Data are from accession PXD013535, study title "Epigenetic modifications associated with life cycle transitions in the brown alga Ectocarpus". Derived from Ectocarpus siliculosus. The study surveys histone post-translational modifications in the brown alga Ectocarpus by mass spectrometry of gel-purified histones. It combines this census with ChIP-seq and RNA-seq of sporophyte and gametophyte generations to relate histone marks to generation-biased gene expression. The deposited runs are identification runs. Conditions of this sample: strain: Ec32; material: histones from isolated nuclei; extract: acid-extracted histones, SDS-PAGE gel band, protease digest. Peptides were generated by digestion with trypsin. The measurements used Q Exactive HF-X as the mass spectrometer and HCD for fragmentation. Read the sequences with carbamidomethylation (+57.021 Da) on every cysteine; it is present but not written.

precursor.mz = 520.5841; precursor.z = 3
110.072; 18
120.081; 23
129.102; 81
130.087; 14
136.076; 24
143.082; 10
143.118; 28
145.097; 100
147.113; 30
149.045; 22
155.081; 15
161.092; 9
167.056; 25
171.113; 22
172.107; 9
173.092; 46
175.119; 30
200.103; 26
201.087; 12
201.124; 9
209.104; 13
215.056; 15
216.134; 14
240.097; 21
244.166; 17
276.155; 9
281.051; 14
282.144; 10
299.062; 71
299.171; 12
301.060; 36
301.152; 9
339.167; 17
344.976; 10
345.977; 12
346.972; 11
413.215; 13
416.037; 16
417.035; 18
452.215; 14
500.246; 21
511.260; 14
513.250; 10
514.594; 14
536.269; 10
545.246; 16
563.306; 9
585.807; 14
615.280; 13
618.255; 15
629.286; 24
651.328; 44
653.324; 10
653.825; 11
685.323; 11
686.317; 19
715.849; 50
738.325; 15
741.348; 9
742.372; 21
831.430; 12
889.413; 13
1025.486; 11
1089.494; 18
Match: TAQAVAEM(ox)LESHEK (99%)
Modified residues: oxidation on M8 | Monoisotopic mass: 1558.7297 Da | Error: +0.5 ppm | Species: Ectocarpus siliculosus | Observed mass: 1558.730 Da | Stretches of unproven order: T1-A2, A4-V5, A6-E7
Assigned peaks:
147.113: y(1)
276.155: y(2)
413.215: y(3)
500.246: y(4)
629.286: y(5)
742.372: y(6)
889.413: y(7)
1089.494: y(9)
545.246: y(9)^2
173.092: b(2)
301.152: b(3)
129.102: y(1)-H2O
130.087: y(1)-NH3
1025.486: y(9)-CH4SO
513.250: y(9)-CH4SO^2
685.323: y(12)-H2O^2
155.081: b(2)-H2O
653.324: b(7)-H2O
145.097: a(2)
299.171: internal QAV
110.072: immonium H